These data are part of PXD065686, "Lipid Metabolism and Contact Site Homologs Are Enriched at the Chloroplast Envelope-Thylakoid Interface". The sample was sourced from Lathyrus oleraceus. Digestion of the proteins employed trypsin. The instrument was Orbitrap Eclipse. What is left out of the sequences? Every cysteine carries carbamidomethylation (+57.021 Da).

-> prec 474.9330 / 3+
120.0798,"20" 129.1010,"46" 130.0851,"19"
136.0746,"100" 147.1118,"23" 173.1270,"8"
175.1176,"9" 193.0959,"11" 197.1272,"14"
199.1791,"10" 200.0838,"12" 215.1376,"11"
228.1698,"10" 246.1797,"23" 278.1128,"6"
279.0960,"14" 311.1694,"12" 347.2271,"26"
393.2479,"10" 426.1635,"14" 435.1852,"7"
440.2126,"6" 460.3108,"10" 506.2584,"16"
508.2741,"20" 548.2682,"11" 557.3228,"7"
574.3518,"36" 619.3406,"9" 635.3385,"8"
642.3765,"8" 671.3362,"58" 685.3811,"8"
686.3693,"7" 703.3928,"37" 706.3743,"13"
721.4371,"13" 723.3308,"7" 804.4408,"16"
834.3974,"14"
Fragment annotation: 147.1118 (y1), 246.1797 (y2), 347.2271 (y3), 460.3108 (y4), 574.3518 (y5), 703.3928 (y6), 804.4408 (y7), 228.1698 (b2), 506.2584 (b4), 619.3406 (b5), 129.1010 (y1-H2O), 130.0851 (y1-NH3), 557.3228 (y5-NH3), 685.3811 (y6-H2O), 686.3693 (y6-NH3), 197.1272 (int. LT-H2O), 215.1376 (int. LT), 279.0960 (int. YD), 136.0746 (immonium Y)
Rank 1: VKYDLTENLTVK
Match confidence: firm
Calculated monoisotopic mass: 1421.7766 Da | Precursor mass error: +0.4 ppm | Intensity explained: 61% | Bond coverage: 9 of 11 | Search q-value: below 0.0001 | Protein: Uncharacterized protein (KIW84_070198, A0A9D4VFM4) | Position in protein: 118-129 | Precursor neutral mass: 1421.777 Da | Order not fixed by the main ion series: V1-K2, Y3-D4